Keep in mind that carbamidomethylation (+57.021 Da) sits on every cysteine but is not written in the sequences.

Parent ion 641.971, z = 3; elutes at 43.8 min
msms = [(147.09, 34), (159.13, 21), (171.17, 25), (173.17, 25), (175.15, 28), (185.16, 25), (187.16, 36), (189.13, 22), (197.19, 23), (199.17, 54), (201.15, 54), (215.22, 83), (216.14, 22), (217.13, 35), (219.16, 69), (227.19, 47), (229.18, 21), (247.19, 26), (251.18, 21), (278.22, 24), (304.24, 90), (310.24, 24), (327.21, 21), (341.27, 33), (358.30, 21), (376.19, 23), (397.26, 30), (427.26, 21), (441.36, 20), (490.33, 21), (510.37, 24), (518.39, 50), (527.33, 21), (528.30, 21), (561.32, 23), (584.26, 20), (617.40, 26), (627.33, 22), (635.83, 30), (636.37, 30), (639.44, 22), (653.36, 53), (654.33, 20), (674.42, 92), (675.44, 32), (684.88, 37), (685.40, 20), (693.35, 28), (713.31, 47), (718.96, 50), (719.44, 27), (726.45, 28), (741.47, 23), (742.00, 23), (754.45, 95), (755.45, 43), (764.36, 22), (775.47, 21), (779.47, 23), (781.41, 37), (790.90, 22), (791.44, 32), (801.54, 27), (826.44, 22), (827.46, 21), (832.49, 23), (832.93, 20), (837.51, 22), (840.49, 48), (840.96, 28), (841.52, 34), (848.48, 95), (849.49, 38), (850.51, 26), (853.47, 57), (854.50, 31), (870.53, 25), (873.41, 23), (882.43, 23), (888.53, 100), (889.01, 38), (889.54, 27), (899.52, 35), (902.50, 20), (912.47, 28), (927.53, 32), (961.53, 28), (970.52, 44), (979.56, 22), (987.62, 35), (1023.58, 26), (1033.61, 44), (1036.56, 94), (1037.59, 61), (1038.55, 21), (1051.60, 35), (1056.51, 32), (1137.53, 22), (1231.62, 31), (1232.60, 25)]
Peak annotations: y1 (175.15), y2 (304.24), y4 (518.39), y5 (617.40), y6 (674.42), y8 (902.50), y9 (1033.61), b2 (189.13), b10 (1137.53), b2-H2O (171.17), p-H2O³⁺ (636.37), y6+i (675.44)
Rank 1: STTM(+15.99)GHFLMDLGVVDER 80%; STTMGHFLM(+15.99)DLGVVDER 5%
The site of the modification is ambiguous.
Protein match: Elongation factor 1-alpha (tuf, A9A3J8)
Location: 20-36
Measured neutral mass: 1922.891 Da

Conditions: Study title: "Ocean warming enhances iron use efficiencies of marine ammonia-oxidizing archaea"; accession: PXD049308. Biological source: Nitrosopumilus maritimus SCM1. The sample: strain: SCM1; material: whole cells; medium: trace metal clean medium with 1 mM ammonia. Protease for the digest: trypsin. Mass spectrometer used: Orbitrap Fusion. Fragment m/z values are accurate only to about 0.5.